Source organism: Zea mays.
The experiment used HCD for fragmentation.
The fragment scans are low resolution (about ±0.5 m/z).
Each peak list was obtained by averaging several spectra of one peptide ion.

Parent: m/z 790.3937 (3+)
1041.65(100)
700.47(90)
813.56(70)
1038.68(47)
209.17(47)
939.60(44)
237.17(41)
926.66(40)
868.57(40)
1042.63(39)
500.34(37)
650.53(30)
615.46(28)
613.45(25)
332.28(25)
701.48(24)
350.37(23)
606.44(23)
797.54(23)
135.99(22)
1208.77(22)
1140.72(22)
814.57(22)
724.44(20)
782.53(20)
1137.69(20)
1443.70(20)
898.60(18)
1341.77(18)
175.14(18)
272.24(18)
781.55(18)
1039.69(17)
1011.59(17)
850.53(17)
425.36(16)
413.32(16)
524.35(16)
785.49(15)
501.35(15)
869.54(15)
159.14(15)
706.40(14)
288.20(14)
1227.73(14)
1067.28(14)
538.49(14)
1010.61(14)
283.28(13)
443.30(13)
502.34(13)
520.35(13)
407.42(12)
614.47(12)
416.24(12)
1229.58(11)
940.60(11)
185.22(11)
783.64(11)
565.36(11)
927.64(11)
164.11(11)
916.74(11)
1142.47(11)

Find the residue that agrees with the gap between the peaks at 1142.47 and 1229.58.
The step is 87.11; serine (S) has residue mass 87.03 and matches it.

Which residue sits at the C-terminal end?
Residue: arginine (R).

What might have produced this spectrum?
HVISTWGSC[Carbamidomethyl]NSVDIISLSHTR (99%)

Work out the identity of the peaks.
ion	m/z
imm W	159.14
y1	175.14
a2	209.17
b2	237.17
b3-H2O	332.28
b3	350.37
y7 2+	407.42
y3	413.32
y4	500.34
y4 isotope	501.35
b5-H2O	520.35
b5	538.49
y5	613.45
b11 2+	615.46
y6	700.47
y6 isotope	701.48
b6	724.44
b7	781.55
y7	813.56
y7 isotope	814.57
b8-H2O	850.53
b8	868.57
b8 isotope	869.54
y16 2+	916.74
y8	926.66
y8 isotope	927.64
y18 2+ or b9-H2O	1010.61
b19-H2O 2+	1038.68
y9	1041.65
y9 isotope	1042.63
y19 2+	1067.28
y10	1140.72
b10	1142.47
y11	1227.73
b11	1229.58
y12	1341.77
b13	1443.70

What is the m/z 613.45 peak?
The signal at m/z 613.45 corresponds to y5, namely the last 5 residues (LSHTR), charge 1+.